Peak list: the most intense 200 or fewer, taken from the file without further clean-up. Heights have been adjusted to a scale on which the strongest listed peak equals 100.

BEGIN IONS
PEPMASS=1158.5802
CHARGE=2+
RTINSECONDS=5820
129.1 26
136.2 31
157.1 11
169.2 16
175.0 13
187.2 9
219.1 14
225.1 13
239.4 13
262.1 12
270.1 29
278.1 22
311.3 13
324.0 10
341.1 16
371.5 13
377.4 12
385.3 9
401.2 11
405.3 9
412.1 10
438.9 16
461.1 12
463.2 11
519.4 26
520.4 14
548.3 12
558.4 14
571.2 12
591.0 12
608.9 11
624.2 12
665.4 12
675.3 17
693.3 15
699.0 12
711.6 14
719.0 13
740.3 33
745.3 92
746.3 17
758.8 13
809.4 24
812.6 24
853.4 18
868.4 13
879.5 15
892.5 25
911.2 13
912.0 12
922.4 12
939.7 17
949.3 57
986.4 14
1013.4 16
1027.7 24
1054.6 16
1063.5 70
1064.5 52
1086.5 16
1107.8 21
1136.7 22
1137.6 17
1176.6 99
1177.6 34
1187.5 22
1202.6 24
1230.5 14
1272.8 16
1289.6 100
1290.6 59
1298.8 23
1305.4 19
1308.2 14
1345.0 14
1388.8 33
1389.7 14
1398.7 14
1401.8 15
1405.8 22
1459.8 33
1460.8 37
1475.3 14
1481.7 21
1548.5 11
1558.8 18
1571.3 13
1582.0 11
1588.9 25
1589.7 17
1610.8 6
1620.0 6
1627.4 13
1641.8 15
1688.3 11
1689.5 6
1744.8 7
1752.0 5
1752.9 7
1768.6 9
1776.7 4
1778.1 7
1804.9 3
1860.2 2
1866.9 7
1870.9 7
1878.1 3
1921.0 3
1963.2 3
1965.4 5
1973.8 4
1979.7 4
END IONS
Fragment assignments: y1+ +R 175.0; y2+ +S 262.1; y5+ +SGL 519.4; y7+ +PE 745.3; y8+ +F 892.5; y9+ +G 949.3; y10+ +N 1063.5; y11+ +L 1176.6; y12+ +I 1289.6; y13+ +V 1388.8; y14+ +A 1459.8; y15+ +E 1588.9; y16+ +Y 1752.0; y1-H2O+ 157.1; b5-NH3+ 548.3; b17-H2O+ 1866.9; Y immonium 136.2; y7+ iso1 746.3; y10+ iso1 1064.5; y11+ iso1 1177.6; y12+ iso1 1290.6; y13+ iso1 1389.7; y14+ iso1 1460.8; y15+ iso1 1589.7
Likeliest peptide: TSVYNYEAVILNGFPESGLSR - very high, 99%
Mods: none; Precursor error: +1.1 ppm; Observed mass: 2315.146 Da; Stretches of unproven order: T1-N5, P15-E16, S17-L19

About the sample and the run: Source species: Xenopus laevis. The sample: material: egg extract; extract: biotinylated H3.3 N-terminal tail peptide pull-down, streptavidin beads. The peptides result from digestion with trypsin. Acquisition: HCD on Orbitrap Fusion. Fragment masses are of low resolution, good to about 0.5 m/z.